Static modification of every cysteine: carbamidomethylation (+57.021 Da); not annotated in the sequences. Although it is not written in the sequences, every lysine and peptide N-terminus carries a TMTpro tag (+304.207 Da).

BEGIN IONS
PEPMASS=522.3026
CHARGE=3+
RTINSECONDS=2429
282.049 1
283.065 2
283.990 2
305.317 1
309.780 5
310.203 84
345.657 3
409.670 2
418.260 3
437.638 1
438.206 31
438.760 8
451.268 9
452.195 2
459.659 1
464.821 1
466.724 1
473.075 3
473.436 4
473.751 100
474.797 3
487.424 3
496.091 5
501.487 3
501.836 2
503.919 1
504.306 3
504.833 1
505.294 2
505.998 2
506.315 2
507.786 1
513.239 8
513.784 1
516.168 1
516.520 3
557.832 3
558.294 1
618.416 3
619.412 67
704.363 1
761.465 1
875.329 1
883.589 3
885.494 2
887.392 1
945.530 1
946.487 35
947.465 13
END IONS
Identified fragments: {"310.203": "y3++", "505.294": "b2", "557.832": "y10-NH3++", "619.412": "y3", "704.363": "b4", "946.487": "b8"}
Peptide: EAQAGGGAPAK
Probability correct: 70%
Measured neutral mass: 1563.886 Da

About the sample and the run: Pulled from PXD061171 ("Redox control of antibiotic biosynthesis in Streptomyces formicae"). The biological material was derived from Streptomyces formicae. The digesting enzyme was trypsin. The measurements used Orbitrap Eclipse as the mass spectrometer and CID for fragmentation.